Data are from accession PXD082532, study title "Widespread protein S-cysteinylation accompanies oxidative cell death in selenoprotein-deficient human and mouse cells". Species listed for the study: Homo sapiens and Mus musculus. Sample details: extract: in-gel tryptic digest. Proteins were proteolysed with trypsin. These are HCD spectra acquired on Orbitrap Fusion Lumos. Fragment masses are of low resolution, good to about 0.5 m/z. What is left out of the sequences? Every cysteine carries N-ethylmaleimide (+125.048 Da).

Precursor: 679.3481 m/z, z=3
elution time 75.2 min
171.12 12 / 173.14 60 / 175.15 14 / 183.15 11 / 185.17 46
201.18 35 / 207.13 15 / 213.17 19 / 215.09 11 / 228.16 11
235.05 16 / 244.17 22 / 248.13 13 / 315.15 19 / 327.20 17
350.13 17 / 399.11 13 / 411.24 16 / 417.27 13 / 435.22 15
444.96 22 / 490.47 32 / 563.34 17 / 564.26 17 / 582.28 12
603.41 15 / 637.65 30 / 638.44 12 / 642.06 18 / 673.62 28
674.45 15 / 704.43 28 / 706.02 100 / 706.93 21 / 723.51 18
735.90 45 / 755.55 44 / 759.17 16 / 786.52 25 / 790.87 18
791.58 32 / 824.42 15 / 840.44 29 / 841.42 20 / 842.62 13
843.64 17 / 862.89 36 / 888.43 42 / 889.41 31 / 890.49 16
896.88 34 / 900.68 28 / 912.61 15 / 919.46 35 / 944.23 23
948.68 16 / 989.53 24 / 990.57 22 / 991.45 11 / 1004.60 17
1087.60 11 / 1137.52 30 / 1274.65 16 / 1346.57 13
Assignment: VLNEAVGAMM[+15.9949]YHTITLTR
How sure: low
Also possible: VLNEAVGAM[+15.9949]MYHTITLTR - very low
Precursor neutral mass: 2035.022 Da
Peaks accounted for (top candidate):
  175.15 y1
  185.17 a2
  213.17 b2
  327.20 b3
  490.47 y4
  603.41 y5
  642.06 y10(2+)
  673.62 parent-H2O(3+)
  704.43 y6
  706.02 y12(2+)
  755.55 y13(2+)
  790.87 y14(2+)
  824.42 b15(2+) or y7-NH3
  912.61 y16(2+)
  1004.60 y8